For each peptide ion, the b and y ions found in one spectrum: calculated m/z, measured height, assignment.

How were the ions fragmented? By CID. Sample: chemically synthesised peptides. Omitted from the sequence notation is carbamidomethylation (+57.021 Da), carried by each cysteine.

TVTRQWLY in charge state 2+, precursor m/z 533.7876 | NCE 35
182.081 33 y1
201.123 6 b2
295.165 11 y2
302.171 1 b3
386.709 5 b6²⁺
433.730 47 y6²⁺
443.251 100 b7²⁺
458.272 3 b4
481.245 3 y3
483.264 1 y7²⁺
586.331 4 b5
609.303 2 y4
765.404 1 y5
772.410 18 b6
866.452 23 y6
885.494 72 b7

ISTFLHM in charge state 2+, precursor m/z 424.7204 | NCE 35
150.058 5 y1
201.123 39 b2
274.138 1 y4²⁺
287.117 6 y2
302.171 2 b3
324.662 6 y5²⁺
350.195 5 b6²⁺
368.178 3 y6²⁺
400.201 12 y3
449.239 2 b4
547.270 15 y4
562.324 3 b5
648.317 100 y5
699.382 17 b6
735.349 33 y6

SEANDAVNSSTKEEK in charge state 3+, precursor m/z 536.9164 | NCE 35
217.082 10 b2
276.155 1 y2
288.119 1 b3
461.727 1 y8²⁺
511.262 2 y9²⁺
517.189 4 b5
604.294 4 y11²⁺
661.315 13 y12²⁺
687.294 4 b7
696.834 100 y13²⁺
761.355 2 y14²⁺
922.448 1 y8

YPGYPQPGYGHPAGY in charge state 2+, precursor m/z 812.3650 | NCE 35
261.123 2 b2
318.145 14 b3
407.193 24 y4
481.208 20 b4
544.251 2 y5
572.265 9 y11²⁺
578.261 1 b5
601.273 6 y6
609.272 12 b11²⁺
653.796 3 y12²⁺
657.799 3 b12²⁺
682.307 2 y13²⁺
693.317 24 b13²⁺
706.320 21 b6
721.828 19 b14²⁺
730.833 23 y14²⁺
764.336 2 y7
803.372 3 b7
821.358 2 y8
860.394 2 b8
918.410 57 y9
1023.457 6 b9
1046.469 1 y10
1080.479 4 b10
1143.522 100 y11
1217.537 56 b11
1306.585 2 y12
1363.607 6 y13

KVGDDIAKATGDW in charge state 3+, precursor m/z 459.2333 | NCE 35
205.097 21 y1
314.669 4 b6²⁺
320.124 3 y2
350.187 6 b7²⁺
374.685 6 y7²⁺
377.146 3 y3
400.219 2 b4
414.235 3 b8²⁺
431.227 2 y8²⁺
449.753 4 b9²⁺
478.193 1 y4
500.277 12 b10²⁺
515.246 9 b5
528.788 5 b11²⁺
549.230 3 y5
586.301 100 b12²⁺
624.299 3 y12²⁺
628.330 8 b6
677.325 6 y6
699.367 2 b7
748.362 9 y7

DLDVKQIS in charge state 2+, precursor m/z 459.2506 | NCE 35
219.134 6 y2
229.118 36 b2
344.145 25 b3
345.195 5 y6²⁺
347.193 2 y3
350.187 4 b6²⁺
401.737 7 y7²⁺
406.729 52 b7²⁺
443.214 27 b4
475.287 41 y4
571.309 4 b5
574.356 26 y5
689.383 100 y6
699.367 41 b6
812.451 88 b7

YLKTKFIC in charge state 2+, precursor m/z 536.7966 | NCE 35
179.048 32 y1
277.155 16 b2
292.133 11 y2
398.723 54 y6²⁺
405.250 6 b3
439.201 9 y3
447.776 8 b7²⁺
455.265 22 y7²⁺
506.297 10 b4
567.296 12 y4
634.392 6 b5
668.344 65 y5
781.461 8 b6
796.439 100 y6
894.545 45 b7
909.523 5 y7